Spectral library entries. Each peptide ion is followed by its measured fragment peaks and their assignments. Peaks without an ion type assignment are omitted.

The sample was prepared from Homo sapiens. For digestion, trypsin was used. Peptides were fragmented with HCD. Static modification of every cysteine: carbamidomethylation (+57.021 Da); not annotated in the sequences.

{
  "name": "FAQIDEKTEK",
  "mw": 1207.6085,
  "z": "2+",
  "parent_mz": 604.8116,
  "mz_array": [101.071,120.081,129.102,130.086,147.113,191.118,200.104,219.114,347.172,377.203,486.755,487.249,495.761,505.299,531.278,557.268,575.278,596.303,634.340,731.354,749.370,862.450,915.451,973.490,990.509,1061.555],
  "intensity_array": [544,999,493,91,323,579,156,476,610,92,544,719,345,163,504,55,73,578,265,80,814,878,56,302,388,172],
  "annotation": ["imm(Q)","imm(F)","y1-H2O+","y1-NH3+","y1+","a2+","AQ internal","b2+","b3+","y3+","y8-H2O++","y8-NH3++","y8++","y4+","y9++","b5-H2O+","b5+","prec-NH3++","y5+","y6-H2O+","y6+","y7+","b8-H2O+","y8-NH3+","y8+","y9+"]
}
Probability: 99%

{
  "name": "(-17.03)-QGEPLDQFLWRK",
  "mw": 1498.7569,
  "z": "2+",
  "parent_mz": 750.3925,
  "mz_array": [120.081,129.103,147.114,159.092,183.151,211.145,227.104,272.178,300.173,303.216,326.173,377.145,395.160,430.748,439.258,454.232,480.250,489.298,496.771,508.243,592.837,601.842,623.276,741.391,741.883,860.486,877.512,898.398,992.540,1105.626],
  "intensity_array": [139,43,55,125,236,98,163,453,554,260,613,36,515,95,60,139,199,402,104,173,107,999,102,49,114,57,567,218,689,161],
  "annotation": ["imm(F)","y1-H2O+","y1+","imm(W)","PL-CO internal","PL internal","EP internal","LW-CO internal","LW internal","y2+","PLD internal","b4-H2O+","b4+","y6-NH3++","y6++","PLDQ internal","a5+","y3+","y7++","b5+","y9-H2O++","y9++","b6+","prec-H2O++","prec-NH3++","y6-NH3+","y6+","b8+","y7+","y8+"]
}
Probability: 99%

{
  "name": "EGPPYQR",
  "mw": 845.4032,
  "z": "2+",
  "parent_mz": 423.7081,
  "mz_array": [169.060,175.119,266.113,282.150,303.177,330.676,466.241,546.271,563.293,660.342],
  "intensity_array": [43,112,266,130,136,411,277,56,999,54],
  "annotation": ["b2-H2O+","y1+","b3-H2O+","y4++","y2+","y5++","y3+","y4-NH3+","y4+","y5+"]
}
Probability: 99%